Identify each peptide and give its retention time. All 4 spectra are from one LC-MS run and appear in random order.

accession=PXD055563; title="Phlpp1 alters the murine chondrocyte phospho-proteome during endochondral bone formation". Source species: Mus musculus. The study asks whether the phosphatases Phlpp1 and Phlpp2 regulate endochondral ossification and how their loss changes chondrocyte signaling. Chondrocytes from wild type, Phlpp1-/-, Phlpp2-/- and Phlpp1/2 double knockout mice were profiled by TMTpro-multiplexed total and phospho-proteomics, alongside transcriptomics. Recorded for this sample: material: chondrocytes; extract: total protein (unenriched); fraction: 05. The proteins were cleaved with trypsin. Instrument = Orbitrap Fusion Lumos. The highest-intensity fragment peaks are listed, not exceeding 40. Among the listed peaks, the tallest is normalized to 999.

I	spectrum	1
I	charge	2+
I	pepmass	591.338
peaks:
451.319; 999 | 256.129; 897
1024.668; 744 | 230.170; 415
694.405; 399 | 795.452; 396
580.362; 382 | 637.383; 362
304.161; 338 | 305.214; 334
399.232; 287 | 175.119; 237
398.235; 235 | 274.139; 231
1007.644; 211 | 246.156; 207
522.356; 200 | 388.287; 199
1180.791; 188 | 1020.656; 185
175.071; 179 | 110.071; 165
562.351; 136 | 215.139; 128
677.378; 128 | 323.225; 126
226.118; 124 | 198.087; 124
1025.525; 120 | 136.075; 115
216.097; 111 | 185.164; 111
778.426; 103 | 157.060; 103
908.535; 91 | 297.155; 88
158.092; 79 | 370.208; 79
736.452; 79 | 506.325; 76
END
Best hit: SSVLTNEK(tmtpro) - firm
Annotation: 157.060 is b2-H2O; 175.071 is b2; 198.087 is internal TN-H2O; 215.139 is internal LT; 216.097 is internal TN; 256.129 is b3-H2O; 274.139 is b3; 305.214 is tag ion; 451.319 is y1; 562.351 is y2-H2O; 580.362 is y2; 677.378 is y3-NH3; 694.405 is y3; 778.426 is y4-NH3; 795.452 is y4; 908.535 is y5
Eluted at 41.6 min

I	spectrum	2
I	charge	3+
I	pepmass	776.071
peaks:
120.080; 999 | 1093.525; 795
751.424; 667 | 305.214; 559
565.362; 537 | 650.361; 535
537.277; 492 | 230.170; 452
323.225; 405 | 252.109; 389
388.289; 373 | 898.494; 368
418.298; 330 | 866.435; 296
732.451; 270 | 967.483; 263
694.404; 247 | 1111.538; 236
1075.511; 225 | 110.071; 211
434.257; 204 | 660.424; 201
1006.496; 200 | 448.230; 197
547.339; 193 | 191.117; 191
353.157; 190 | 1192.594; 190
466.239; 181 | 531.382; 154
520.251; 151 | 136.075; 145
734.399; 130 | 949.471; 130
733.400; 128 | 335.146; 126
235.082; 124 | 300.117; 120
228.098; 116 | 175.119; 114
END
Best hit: NHTLALTDTGSVFAFGENK(tmtpro) - firm
Annotation: 110.071 is Imm-H; 120.080 is Imm-F; 235.082 is b2-NH3; 252.109 is b2; 305.214 is tag ion; 335.146 is b3-H2O; 353.157 is b3; 448.230 is b4-H2O; 466.239 is b4; 520.251 is b5-NH3; 537.277 is b5; 565.362 is y2; 650.361 is b6; 694.404 is y3; 733.400 is b7-H2O; 734.399 is y4-NH3; 866.435 is b8; 898.494 is y5; 949.471 is b9-H2O; 967.483 is b9; 1006.496 is b10-H2O; 1093.525 is b11-H2O; 1111.538 is b11; 1192.594 is b12-H2O
Eluted at 92.3 min

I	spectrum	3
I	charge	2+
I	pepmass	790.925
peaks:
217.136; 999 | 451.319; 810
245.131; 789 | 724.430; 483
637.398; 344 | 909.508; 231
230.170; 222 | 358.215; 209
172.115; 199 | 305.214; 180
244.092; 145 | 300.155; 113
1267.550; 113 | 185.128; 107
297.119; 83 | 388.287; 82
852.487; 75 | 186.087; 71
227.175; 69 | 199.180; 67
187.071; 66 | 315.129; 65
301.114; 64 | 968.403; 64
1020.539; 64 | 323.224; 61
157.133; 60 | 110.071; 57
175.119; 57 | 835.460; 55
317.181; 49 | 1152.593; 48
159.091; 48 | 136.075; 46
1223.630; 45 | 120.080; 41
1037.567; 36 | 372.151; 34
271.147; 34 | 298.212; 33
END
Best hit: MLLADQGQSWK(tmtpro) - firm
Annotation: 157.133 is internal LA-CO; 159.091 is Imm-W; 185.128 is internal LA; 186.087 is internal QG; 187.071 is internal AD; 199.180 is internal LL-CO; 217.136 is a2; 227.175 is internal LL; 244.092 is internal DQ; 245.131 is b2; 298.212 is internal LLA; 300.155 is internal LAD; 301.114 is internal DQG; 305.214 is tag ion; 315.129 is internal ADQ; 358.215 is b3; 372.151 is internal ADQG; 451.319 is y1; 637.398 is y2; 724.430 is y3; 835.460 is y4-NH3; 852.487 is y4; 909.508 is y5; 1020.539 is y6-NH3; 1037.567 is y6; 1152.593 is y7; 1223.630 is y8
Eluted at 76.6 min

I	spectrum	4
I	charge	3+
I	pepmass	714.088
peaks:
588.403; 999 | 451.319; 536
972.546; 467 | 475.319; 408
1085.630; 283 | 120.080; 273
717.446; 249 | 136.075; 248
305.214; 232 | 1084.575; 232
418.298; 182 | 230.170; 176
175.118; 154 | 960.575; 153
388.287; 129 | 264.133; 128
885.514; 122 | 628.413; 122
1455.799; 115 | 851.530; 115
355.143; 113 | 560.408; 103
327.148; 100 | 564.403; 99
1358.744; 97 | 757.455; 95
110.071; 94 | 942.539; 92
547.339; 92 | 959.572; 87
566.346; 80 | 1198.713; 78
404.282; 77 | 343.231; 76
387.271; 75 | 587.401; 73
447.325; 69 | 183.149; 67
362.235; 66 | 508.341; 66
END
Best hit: (tmtpro)-GLLPPC(cam)IISQELQVLR - firm
Annotation: 175.118 is y1; 305.214 is tag ion; 355.143 is internal PPC(cam); 362.235 is b1; 387.271 is y3; 447.325 is a2; 475.319 is b2; 560.408 is a3; 588.403 is b3; 628.413 is y5; 757.455 is y6; 885.514 is y7; 942.539 is b6; 972.546 is y8; 1085.630 is y9; 1198.713 is y10; 1358.744 is y11; 1455.799 is y12
Eluted at 124.6 min